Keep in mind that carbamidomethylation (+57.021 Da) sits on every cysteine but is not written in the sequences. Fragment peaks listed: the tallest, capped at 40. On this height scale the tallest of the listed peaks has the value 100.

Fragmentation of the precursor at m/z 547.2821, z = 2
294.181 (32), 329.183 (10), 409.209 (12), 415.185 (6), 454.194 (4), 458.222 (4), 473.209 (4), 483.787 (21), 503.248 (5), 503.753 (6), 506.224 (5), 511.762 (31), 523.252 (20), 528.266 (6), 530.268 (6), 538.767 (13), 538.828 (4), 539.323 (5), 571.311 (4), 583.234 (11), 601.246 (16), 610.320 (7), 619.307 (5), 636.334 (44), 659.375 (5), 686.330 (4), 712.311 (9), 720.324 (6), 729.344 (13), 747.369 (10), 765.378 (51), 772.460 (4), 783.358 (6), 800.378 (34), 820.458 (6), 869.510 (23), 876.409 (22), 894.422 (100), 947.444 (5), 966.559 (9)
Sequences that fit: {"AKEELNDFK": "firm"}
Calculated mass: 1092.5451 Da
Precursor error: +4.1 ppm
Bonds covered: 8 of 8
Observed mass: 1092.550 Da
Stretches of unproven order: none
Peak annotations:
294.181 32 y2
329.183 10 b3
409.209 12 y3
415.185 6 none
454.194 4 none
458.222 4 b4
473.209 4 none
483.787 21 none
503.248 5 y8-NH3++
503.753 6 y8-NH3++ isotope
506.224 5 y4-NH3
511.762 31 y8++
523.252 20 y4
528.266 6 none
530.268 6 none
538.767 13 prec-NH3++
538.828 4 none
539.323 5 none
571.311 4 b5
583.234 11 none
601.246 16 none
610.320 7 none
619.307 5 y5-NH3
636.334 44 y5
659.375 5 none
686.330 4 none
712.311 9 none
720.324 6 none
729.344 13 none
747.369 10 y6-H2O
765.378 51 y6
772.460 4 none
783.358 6 b7-NH3
800.378 34 b7
820.458 6 none
869.510 23 none
876.409 22 y7-H2O
894.422 100 y7
947.444 5 b8
966.559 9 none

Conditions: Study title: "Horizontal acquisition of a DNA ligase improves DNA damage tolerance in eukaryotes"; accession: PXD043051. The sample was prepared from Adineta vaga. Conditions of this sample: material: whole animal soluble protein extract. Proteolytic enzyme: trypsin. Tandem mass spectra were obtained on timsTOF Pro.